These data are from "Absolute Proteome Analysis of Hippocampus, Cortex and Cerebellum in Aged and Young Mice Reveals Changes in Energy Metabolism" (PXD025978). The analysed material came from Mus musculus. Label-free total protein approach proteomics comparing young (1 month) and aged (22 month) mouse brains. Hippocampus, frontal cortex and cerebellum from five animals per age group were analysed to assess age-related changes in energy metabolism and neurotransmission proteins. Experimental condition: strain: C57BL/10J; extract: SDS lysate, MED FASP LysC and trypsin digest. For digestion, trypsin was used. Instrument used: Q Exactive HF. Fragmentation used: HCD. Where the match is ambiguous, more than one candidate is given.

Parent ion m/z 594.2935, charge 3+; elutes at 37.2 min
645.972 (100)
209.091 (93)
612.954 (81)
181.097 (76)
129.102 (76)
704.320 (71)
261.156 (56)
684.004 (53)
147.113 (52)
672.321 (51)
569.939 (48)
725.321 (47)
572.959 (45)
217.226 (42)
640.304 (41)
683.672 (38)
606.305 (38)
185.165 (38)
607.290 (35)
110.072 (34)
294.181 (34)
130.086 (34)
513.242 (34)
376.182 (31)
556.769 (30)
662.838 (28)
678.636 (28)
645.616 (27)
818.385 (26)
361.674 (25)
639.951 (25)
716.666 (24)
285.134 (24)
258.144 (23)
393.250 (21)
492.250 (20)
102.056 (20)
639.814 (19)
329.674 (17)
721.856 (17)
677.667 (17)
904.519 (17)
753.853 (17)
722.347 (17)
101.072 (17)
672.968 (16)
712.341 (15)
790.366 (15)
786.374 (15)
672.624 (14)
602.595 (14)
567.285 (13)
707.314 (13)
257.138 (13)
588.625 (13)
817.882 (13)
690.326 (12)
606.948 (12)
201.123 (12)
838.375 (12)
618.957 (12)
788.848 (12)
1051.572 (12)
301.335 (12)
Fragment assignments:
- 147.113: y1
- 722.347: b5
- 361.674: b5²⁺
- 704.320: b11²⁺
- 753.853: b12²⁺
- 817.882: b13²⁺
- 129.102: y1-H2O
- 130.086: y1-NH3
- 258.144: y2-NH3
- 572.959: p-CH4SO³⁺
- 101.072: Q immonium
- 102.056: E immonium
Suggested sequence: RRM(ox)FDLEANEEVQK
Chance of being right: 90%
Other candidates: none
Modifications: oxidation on M3; Elemental formula: C74H121N23O26S; Mass error: +0.7 ppm; Share of listed intensity explained: 21%; Bonds covered: 4 of 13; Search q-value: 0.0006; Protein match: A-type potassium channel modulatory protein DPP6 (Dpp6, Q9Z218); Observed mass: 1779.859 Da; Stretches of unproven order: R1-D5, L6-E11